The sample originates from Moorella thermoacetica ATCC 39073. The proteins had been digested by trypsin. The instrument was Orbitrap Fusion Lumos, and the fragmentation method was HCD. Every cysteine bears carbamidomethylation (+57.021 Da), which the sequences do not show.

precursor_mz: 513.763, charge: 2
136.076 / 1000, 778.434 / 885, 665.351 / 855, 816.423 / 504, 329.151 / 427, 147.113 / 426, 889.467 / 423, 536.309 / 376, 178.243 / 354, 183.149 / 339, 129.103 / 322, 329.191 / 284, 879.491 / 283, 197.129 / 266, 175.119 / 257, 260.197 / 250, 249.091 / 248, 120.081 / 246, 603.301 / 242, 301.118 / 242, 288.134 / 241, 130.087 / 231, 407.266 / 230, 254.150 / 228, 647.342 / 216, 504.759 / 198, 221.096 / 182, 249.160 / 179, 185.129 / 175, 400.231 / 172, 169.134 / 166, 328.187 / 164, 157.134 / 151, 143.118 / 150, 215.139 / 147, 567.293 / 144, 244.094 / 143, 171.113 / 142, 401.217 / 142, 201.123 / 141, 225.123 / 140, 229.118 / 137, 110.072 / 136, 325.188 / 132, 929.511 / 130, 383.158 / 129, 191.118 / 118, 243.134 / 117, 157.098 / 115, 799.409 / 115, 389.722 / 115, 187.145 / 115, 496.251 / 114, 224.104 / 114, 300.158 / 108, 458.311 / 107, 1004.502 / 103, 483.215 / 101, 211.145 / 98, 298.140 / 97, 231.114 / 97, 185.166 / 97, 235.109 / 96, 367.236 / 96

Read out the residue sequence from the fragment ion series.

The precursor sits at m/z 513.763 with charge 2+, so the neutral mass is 1025.511 Da.

y series, C-terminal residue first, counted from water plus a proton (19.018):
y1 147.113: +128.095 = K
y2 260.197: +113.084 = L/I
y3 407.266: +147.069 = F
y4 536.309: +129.043 = E
y5 665.351: +129.042 = E
y6 778.434: +113.083 = L/I
y7 879.491: +101.057 = T
From the last y ion to the intact peptide (MH+): 147.03 = M(+15.99)

Result: M[Oxidation]TLEEFLK, 1025.510 Da (calculated). Note that the steps do not separate L from I.

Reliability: 99%
Assigned peaks:
120.081	imm(F)
129.103	y1-18
130.087	y1-17
147.113	y1
221.096	a2
249.091	b2
260.197	y2
389.722	y6^2
407.266	y3
504.759	precursor-18^2
536.309	y4
647.342	y5-18
665.351	y5
778.434	y6
879.491	y7